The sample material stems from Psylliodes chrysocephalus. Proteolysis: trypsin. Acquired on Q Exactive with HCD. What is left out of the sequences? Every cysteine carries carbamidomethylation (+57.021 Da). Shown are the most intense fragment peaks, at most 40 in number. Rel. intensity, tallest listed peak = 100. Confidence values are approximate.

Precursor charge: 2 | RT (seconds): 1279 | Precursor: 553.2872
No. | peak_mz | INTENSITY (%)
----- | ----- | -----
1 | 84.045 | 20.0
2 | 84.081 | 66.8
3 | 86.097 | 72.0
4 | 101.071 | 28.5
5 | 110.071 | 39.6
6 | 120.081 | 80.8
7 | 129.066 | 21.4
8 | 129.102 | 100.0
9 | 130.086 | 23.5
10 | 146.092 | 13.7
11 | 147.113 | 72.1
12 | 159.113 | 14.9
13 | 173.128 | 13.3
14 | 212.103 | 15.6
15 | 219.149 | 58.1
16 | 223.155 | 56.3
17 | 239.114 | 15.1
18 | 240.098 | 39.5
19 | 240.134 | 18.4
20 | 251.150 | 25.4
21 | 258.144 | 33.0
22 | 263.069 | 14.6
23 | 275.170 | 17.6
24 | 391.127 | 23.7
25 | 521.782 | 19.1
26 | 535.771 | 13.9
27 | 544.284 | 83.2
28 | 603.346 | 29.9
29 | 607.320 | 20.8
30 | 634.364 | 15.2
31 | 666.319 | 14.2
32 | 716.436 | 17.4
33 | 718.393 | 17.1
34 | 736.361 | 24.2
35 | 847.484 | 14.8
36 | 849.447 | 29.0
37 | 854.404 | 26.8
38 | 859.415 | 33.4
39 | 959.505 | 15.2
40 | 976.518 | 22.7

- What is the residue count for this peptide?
  9 residues long.

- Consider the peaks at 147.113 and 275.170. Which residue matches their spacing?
  The peaks are 128.057 apart, matching glutamine (Q) with residue mass 128.059.

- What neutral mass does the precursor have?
  1104.560 Da [(m/z − 1.00728) × 2].

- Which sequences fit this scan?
  QQLENAFQK, 99%

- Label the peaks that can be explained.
  y1-H2O 129.102
p-H2O^2+ 544.284
imm. F 120.081
y1 147.113
imm. L/I 86.097
imm. K-NH3 84.081
b2-NH3 240.098
y2-NH3 258.144
y7 849.447
a1 101.071
y6 736.361
y1-NH3 130.086
y5 607.320
imm. E-H2O 84.045
y2 275.170
b2-H2O 239.114
b6-H2O 666.319

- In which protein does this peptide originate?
  Alcohol dehydrogenase (PSYICH_LOCUS8576, A0A9P0CYU8), residues 72 to 80.

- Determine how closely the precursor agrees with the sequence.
  Calculated m/z 553.2855 implies an error of +3.1 ppm.